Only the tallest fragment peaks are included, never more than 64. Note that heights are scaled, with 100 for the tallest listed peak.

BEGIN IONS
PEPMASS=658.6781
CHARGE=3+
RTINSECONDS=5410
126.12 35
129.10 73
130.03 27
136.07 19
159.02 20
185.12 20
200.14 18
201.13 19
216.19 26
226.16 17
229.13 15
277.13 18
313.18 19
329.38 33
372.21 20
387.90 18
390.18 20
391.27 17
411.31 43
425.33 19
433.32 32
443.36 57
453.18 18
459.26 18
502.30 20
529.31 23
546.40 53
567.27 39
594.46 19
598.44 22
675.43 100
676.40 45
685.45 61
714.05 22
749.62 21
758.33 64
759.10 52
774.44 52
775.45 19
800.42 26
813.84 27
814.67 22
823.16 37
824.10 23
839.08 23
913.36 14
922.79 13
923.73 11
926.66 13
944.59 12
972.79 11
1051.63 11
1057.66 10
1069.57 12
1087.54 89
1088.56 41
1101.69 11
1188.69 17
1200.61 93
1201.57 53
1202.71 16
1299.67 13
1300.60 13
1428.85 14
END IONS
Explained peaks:
433.32 y4
546.40 y5
675.43 y6
774.44 y7
387.90 y7^2
425.33 y11^3
758.33 y13^2
823.16 y14^2
459.26 b4
1087.54 b9
1200.61 b10
1299.67 b11
129.10 y1-18
200.14 y2-18
201.13 y2-17
529.31 y5-17
749.62 y13-18^2
313.18 b3-17
676.40 y6 isotope
775.45 y7 isotope
1088.56 b9 isotope
1201.57 b10 isotope
Match: (-17.03)-QAFEELRDDLVELSKAK - very high
Elemental formula: C87H140N22O30
Calculated monoisotopic mass: 1973.0106 Da
Intensity explained: 49%
Bonds covered: 8 of 16
Protein match: Pumilio homolog 3 (PUM3, Q15397)
Precursor neutral mass: 1973.012 Da
Residues the ladder does not order: Q1-F3, E5-L6, R7-D9, S14-K17

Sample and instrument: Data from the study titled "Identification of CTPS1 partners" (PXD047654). Origin (species): Homo sapiens. Recorded for this sample: strain: HEK293T; material: cells; extract: GFP-Trap immunoprecipitate, on-bead tryptic digest. Digestion: trypsin. Instrument: Orbitrap Fusion (fragmentation by HCD). Fragment m/z values are accurate only to about 0.5.